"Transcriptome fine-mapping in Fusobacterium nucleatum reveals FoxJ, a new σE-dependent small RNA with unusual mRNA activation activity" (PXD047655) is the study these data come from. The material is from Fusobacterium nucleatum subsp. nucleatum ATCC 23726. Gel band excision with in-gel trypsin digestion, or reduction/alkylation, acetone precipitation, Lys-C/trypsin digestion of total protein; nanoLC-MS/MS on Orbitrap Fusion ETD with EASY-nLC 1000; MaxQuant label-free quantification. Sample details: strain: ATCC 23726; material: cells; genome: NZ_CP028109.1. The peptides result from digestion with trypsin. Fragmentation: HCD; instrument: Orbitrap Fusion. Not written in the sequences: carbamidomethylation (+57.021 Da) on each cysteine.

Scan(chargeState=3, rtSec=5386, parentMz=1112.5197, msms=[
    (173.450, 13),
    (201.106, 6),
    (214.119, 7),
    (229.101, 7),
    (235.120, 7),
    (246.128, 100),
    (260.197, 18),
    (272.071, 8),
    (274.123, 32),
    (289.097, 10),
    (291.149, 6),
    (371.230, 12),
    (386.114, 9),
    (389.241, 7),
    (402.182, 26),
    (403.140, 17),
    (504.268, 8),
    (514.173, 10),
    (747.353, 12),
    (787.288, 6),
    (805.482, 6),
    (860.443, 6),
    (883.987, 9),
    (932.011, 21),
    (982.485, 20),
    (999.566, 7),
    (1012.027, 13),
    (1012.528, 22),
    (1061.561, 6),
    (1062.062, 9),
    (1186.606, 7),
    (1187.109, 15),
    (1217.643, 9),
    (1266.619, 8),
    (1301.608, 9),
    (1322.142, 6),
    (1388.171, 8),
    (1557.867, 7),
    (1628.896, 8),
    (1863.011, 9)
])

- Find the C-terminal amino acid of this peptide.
  Lysine, written K.

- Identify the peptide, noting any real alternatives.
  CIQCNQCSYVCPHAAIRPFLINEDELK - firm

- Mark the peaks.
  y2 = 260.197, y3 = 389.241, y4 = 504.268, y6 = 747.353, y7 = 860.443, y10 = 1217.643, y13 = 1557.867, y14 = 1628.896, y16 = 1863.011, y16++ = 932.011, y17++ = 1012.027, y18++ = 1061.561, y20++ = 1186.606, y21++ = 1266.619, b2 = 274.123, b3 = 402.182, y3-H2O = 371.230, y22-NH3++ = 1322.142, b6-NH3 = 787.288, a2 = 246.128, int(PH) = 235.120, int(QC) = 289.097, int(QCN) = 403.140, y17++ 13C = 1012.528, y18++ 13C = 1062.062, y20++ 13C = 1187.109